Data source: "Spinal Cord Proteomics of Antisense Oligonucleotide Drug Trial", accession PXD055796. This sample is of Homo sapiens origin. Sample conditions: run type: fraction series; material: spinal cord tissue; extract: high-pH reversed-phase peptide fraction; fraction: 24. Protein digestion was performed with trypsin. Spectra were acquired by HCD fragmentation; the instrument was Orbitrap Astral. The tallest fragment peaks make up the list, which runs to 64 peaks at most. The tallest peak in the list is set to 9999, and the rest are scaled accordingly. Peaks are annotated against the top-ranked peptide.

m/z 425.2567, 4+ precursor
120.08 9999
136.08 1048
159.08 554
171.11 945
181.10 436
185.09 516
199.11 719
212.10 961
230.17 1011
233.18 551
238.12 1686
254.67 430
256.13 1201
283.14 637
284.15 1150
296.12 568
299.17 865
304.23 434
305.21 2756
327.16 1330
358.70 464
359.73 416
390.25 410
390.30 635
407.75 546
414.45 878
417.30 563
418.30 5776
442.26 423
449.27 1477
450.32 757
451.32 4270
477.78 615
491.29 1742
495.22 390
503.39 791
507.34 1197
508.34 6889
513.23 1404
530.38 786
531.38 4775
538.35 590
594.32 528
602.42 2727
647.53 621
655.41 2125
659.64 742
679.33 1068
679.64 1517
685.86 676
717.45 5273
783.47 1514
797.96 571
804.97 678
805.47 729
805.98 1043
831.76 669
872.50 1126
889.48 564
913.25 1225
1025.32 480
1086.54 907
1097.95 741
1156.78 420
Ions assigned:
* 451.32 = y1
* 508.34 = y2
* 254.67 = y2²⁺
* 655.41 = y3
* 783.47 = y5
* 491.29 = y7²⁺
* 418.30 = b1
* 531.38 = b2
* 602.42 = b3
* 717.45 = b4
* 390.30 = a1
* 503.39 = a2
* 159.08 = TG internal
* 171.11 = PT-CO internal
* 181.10 = PT-H2O internal
* 199.11 = PT internal
* 238.12 = PTG-H2O internal
* 256.13 = PTG internal
* 327.16 = PTGA internal
* 120.08 = F immonium
* 305.21 = cleaved tag
Call: [+304.2071]-LLADPTGAFGK[+304.2071], 99%
PTMs: a TMTpro tag on the N-terminus and a TMTpro tag on K11
Theoretical neutral mass: 1697.0009 Da
Precursor mass error: -1.9 ppm
Explained intensity: 63%
Bond coverage: 8 of 10